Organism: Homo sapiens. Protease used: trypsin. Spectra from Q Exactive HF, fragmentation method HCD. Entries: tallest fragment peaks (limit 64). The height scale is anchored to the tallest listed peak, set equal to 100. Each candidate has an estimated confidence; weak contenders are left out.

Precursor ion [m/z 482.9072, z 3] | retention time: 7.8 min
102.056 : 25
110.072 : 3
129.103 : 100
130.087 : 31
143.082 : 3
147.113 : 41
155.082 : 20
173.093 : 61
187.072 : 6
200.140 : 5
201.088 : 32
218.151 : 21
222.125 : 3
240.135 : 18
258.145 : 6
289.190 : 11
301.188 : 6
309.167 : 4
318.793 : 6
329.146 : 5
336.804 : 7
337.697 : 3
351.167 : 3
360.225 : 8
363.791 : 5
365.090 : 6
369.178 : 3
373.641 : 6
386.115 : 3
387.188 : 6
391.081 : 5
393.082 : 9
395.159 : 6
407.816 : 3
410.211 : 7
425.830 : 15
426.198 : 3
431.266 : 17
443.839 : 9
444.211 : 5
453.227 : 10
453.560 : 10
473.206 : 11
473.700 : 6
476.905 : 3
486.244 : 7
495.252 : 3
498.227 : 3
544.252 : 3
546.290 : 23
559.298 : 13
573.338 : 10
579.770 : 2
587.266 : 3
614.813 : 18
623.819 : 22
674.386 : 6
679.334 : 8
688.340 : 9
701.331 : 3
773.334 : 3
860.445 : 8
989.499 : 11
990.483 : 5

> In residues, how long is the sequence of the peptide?
Residue count: 14.

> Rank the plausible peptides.
AEEKEGEKDAAAAK [99%]

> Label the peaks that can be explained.
Imm-E: 102.056
y1-18: 129.103
y1-17: 130.087
AA internal: 143.082
y1: 147.113
a2: 173.093
EG internal: 187.072
y2-18: 200.140
b2: 201.088
y2: 218.151
EK-18 internal: 240.135
EK internal: 258.145
y3: 289.190
DAAA internal: 329.146
y7(2+): 337.697
y4: 360.225
EEK-18 internal: 369.178
EEK internal: 387.188
y5: 431.266
EKEG internal: 444.211
parent-18(3+): 476.905
y10-18(2+): 486.244
y10(2+): 495.252
b10(2+): 544.252
y6: 546.290
y11(2+): 559.298
b11(2+): 579.770
b5: 587.266
y12-18(2+): 614.813
y12(2+): 623.819
y7: 674.386
y13-18(2+): 679.334
y13(2+): 688.340
b7: 773.334
y9: 860.445
y10: 989.499

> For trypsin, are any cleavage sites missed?
The peptide has 2, after K4 and K8.